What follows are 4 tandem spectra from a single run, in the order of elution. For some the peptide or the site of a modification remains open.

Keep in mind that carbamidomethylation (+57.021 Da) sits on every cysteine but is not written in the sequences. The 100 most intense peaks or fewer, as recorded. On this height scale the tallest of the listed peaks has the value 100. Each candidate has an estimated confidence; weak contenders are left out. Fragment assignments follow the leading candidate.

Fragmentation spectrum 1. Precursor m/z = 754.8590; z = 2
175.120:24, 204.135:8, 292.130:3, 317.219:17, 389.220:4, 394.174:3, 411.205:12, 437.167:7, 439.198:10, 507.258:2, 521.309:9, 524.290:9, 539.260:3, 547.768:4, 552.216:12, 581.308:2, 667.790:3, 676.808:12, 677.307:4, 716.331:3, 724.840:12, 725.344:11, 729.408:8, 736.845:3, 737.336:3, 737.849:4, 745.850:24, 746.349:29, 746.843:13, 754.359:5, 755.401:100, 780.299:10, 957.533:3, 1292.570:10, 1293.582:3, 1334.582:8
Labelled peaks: -
Best hit: none found

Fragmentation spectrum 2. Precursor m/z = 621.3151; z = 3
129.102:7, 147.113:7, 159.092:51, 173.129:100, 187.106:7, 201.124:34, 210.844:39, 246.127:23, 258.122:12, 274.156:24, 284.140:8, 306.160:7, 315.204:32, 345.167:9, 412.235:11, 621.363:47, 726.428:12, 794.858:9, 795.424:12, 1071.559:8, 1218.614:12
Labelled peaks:
- y1, 147.113
- y3, 315.204
- y6, 726.428
- y9, 1071.559
- y10, 1218.614
- b2, 201.124
- y1-H2O, 129.102
- a2, 173.129
- internal AW, 258.122
- internal PW, 284.140
- internal PWK, 412.235
- Imm-W, 159.092
Best hit: SLAWWFTDEPWKPAK
Confidence: 90%
PTMs: none
Theoretical neutral mass: 1860.9199 Da
Error: +1.9 ppm
Bond coverage: 6 of 14
Organism: Brucella abortus
Order taken from the database: S1-L2, A3-W5, T7-E9, P10-K12, P13-A14

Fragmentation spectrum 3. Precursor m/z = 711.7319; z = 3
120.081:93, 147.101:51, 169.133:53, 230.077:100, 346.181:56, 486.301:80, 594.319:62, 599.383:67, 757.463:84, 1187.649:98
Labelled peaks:
- y4, 486.301
- y5, 599.383
- y7, 757.463
- y11, 1187.649
- y11(2+), 594.319
- Imm-F, 120.081
Best hit: LM(ox)TLPYPLPADFGTITPLR as its M+1 isotope
Confidence: 55%

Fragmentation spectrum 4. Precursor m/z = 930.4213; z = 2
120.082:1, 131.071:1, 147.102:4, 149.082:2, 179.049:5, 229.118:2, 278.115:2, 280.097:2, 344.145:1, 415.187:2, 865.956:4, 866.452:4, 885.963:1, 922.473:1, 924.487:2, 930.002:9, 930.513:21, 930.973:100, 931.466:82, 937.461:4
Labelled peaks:
- y1, 179.049
- y2, 280.097
- b2, 229.118
- b3, 344.145
- b4, 415.187
- Imm-F, 120.082
Best hit: DLDALGFNLVGFGCTTC
Confidence: 90%
PTMs: only the fixed ones
Theoretical neutral mass: 1858.8230 Da
Error: +2.7 ppm
Bond coverage: 5 of 16
Organism: Brucella abortus
Order taken from the database: D1-L2, L5-T15

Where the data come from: Species sampled: Brucella abortus. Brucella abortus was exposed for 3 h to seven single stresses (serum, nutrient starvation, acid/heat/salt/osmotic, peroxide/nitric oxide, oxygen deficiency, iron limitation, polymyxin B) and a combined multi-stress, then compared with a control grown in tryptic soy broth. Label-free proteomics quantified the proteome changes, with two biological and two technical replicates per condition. Recorded for this sample: strain: 104-M; material: cells. The sample was digested using trypsin. Instrument used: Q Exactive.